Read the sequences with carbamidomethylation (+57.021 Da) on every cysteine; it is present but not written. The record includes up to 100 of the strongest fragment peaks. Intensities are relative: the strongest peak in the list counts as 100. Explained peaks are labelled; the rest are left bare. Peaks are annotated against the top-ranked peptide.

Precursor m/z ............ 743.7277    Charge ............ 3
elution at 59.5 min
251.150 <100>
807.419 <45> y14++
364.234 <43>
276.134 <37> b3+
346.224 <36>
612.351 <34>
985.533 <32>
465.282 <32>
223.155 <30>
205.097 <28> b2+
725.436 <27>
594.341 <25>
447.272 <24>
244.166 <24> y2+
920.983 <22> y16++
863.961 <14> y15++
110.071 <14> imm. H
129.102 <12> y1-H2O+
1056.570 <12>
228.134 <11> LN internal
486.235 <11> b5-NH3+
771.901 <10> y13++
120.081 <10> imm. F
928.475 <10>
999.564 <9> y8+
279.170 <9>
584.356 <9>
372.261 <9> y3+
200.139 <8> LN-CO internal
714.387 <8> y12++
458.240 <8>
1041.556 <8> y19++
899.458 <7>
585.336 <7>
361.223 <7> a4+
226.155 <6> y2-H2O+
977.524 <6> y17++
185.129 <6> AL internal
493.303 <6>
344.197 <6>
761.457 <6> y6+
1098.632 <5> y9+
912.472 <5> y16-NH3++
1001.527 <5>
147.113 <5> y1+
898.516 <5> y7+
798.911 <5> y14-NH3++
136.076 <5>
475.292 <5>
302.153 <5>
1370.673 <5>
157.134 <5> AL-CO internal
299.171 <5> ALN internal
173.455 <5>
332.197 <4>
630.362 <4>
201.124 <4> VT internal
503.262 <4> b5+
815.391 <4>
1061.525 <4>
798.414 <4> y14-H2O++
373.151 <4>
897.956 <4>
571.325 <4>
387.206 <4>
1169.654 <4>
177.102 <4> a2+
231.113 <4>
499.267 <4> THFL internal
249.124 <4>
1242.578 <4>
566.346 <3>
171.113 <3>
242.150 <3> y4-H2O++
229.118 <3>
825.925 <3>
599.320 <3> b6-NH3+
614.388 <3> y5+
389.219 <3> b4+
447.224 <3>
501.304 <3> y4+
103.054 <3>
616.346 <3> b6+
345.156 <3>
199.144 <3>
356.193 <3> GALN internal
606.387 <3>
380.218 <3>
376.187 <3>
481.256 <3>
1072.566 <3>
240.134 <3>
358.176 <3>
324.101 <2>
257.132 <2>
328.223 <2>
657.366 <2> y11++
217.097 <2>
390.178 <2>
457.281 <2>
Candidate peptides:
1. FGALNIADNSQVTHFLEKPK (prob. 99%)
Mods: none | Molecular formula: C101H157N27O30 | Calculated monoisotopic mass: 2228.1590 Da | Precursor error: +1.0 ppm | Matched intensity: 40% | Bond coverage: 18 of 19 | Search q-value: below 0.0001 | Source protein: Glucose-1-phosphate cytidylyltransferase (rfbF, A0AA86ANP1) | Protein positions: 160-179 | Species: Sulfurospirillum multivorans | Residues whose order the peaks leave open: S10-Q11

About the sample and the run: Species in the dataset: Sulfurospirillum multivorans and Sulfurospirillum cavolei NBRC 109482. Conditions of this sample: material: cells; extract: crude extract, short SDS gel cleanup. Digestion of the proteins employed trypsin. Tandem mass spectra were obtained on Orbitrap Fusion by means of HCD fragmentation.